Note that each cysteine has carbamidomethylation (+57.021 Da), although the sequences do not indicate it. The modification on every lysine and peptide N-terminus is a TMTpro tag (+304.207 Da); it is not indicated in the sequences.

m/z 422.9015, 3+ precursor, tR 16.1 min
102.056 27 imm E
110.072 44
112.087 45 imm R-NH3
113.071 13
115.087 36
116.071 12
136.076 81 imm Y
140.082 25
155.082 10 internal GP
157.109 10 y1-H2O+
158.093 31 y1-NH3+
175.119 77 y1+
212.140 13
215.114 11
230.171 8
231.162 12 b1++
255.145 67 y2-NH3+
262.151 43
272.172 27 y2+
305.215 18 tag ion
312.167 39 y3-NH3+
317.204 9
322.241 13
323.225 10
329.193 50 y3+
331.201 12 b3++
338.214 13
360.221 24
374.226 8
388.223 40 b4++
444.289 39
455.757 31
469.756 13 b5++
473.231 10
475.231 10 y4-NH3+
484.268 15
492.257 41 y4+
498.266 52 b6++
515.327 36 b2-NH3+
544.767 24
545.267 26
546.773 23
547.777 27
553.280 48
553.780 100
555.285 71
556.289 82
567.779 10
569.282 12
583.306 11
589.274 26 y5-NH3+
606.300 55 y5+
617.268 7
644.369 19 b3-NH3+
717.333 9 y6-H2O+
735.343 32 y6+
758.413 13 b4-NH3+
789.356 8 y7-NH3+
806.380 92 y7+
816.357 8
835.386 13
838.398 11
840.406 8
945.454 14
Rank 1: RAENYGPR (prob. 99%)
Chemical formula: C48[13C]7H88N16[15N]2O16 | Explained intensity: 52% | Cleavages seen: 7 of 7 | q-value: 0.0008 | Source protein: Intracellular hyaluronan-binding protein 4 (HABP4, Q5JVS0) | Species: Homo sapiens

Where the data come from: Digestion: trypsin. Note that fragmentation was by HCD.